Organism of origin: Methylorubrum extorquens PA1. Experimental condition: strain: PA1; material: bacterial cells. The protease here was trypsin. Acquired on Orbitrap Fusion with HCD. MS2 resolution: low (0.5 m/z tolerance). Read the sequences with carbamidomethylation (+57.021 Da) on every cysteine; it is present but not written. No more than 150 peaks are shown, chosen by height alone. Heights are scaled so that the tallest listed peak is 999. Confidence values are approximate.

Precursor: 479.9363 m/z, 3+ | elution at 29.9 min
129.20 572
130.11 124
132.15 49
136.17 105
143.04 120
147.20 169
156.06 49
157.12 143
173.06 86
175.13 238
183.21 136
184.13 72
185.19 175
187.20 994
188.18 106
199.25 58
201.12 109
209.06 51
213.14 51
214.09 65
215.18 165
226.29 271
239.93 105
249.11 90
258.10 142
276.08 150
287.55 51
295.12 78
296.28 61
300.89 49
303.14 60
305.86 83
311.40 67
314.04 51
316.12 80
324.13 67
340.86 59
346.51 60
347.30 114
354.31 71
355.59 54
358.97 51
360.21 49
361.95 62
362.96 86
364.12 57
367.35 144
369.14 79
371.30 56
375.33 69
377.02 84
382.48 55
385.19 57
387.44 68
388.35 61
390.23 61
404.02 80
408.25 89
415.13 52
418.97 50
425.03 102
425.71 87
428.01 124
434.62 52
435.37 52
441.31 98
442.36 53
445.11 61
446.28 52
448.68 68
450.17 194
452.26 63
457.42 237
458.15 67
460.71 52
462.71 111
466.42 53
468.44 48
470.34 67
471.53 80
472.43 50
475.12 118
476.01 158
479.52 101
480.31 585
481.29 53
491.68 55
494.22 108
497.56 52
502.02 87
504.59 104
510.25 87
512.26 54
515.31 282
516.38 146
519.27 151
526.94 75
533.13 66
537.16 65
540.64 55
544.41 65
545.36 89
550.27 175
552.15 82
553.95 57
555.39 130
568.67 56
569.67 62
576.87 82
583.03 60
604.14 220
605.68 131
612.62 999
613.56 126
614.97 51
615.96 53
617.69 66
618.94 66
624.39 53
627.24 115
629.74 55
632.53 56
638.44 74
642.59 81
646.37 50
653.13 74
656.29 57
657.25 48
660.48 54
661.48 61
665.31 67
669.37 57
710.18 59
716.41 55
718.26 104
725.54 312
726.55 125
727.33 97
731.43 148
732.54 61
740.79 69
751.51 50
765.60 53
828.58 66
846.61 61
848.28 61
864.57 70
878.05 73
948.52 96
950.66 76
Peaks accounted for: 147.20 y1 +K, 276.08 y2 +E, 347.30 y3 +A, 515.31 y5 +PA, 725.54 y7 +PL, 950.66 y9 +PK, 476.01 y9++, 519.27 y10++ +S, 576.87 y11++ +D, 612.62 y12++ +A, 215.18 b2 +TL, 129.20 y1-H2O, 187.20 a2, 726.55 y7 isotope
Match: TLADSPKPLPAAEK (prob. 99%)
Elemental formula: C64H108N16O21; Calculated monoisotopic mass: 1436.7875 Da; Explained intensity: 27%; Bonds covered: 9 of 13; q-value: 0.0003; Observed mass: 1436.787 Da